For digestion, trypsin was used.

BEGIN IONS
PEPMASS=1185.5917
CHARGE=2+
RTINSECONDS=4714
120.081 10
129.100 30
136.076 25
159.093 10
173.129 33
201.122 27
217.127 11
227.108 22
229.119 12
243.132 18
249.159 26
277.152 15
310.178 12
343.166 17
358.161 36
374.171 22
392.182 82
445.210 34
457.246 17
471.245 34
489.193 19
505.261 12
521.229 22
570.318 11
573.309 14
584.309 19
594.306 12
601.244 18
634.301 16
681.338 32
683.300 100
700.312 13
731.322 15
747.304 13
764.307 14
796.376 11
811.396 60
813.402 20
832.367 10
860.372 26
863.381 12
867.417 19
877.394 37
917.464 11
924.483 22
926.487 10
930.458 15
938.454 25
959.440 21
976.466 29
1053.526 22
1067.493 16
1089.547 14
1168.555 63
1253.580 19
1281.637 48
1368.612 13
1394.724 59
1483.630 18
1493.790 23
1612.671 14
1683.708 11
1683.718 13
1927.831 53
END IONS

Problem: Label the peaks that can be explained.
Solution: imm F (120.081) | imm Y (136.076) | int DL-CO (201.122) | int DL (229.119) | int LE (243.132) | a(2) (249.159) | b(2) (277.152) | int DLE (358.161) | b(3)-H2O (374.171) | b(3) (392.182) | int PEFA (445.210) | int LIDE (471.245) | b(4) (505.261) | y(6) (683.300) | b(6)-NH3 (731.322) | y(7) (811.396) | b(7)-NH3 (860.372) | b(7) (877.394) | y(8) (924.483) | b(8)-NH3 (959.440) | b(8) (976.466) | y(9) (1053.526) | b(9) (1089.547) | y(10) (1168.555) | y(11) (1281.637) | y(12) (1394.724) | y(13) (1493.790)

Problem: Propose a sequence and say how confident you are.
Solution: IYDLENEVLIDELKPEFAGY (99%)

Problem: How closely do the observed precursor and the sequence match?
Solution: From the calculated m/z, 1185.5912, an error of +0.4 ppm follows.

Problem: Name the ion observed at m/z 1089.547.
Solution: m/z 1089.547 is b(9): the first 9 residues (IYDLENEVL), charge 1+.

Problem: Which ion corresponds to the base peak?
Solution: That peak, m/z 683.300, is y(6): the last 6 residues (PEFAGY), charge 1+.

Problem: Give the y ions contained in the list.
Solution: y6, y7, y8, y9, y10, y11, y12 and y13.